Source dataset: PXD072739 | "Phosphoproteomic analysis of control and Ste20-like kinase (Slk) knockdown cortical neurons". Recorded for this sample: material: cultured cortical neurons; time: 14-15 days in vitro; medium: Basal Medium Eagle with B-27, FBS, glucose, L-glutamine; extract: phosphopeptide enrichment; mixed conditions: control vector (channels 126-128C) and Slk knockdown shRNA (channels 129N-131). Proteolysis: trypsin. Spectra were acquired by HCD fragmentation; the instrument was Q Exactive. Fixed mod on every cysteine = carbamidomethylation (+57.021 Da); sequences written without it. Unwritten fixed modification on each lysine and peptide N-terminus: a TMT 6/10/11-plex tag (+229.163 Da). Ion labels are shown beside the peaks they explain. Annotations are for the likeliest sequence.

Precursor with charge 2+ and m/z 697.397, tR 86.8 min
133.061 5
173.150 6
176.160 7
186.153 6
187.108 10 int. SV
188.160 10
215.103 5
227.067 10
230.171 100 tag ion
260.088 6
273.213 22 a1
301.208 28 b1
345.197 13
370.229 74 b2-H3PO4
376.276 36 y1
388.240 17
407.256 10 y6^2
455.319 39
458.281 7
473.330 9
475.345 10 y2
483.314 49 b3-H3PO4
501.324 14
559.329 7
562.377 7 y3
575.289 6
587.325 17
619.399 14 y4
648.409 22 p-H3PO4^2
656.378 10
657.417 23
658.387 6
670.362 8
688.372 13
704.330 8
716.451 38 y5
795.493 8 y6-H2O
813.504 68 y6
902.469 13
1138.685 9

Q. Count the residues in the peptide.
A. It has 9 residues.

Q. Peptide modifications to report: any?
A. Yes. Modification(s): phosphorylation on S2.

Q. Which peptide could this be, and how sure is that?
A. {"AS(+79.97)LPPGSVK": "99%"}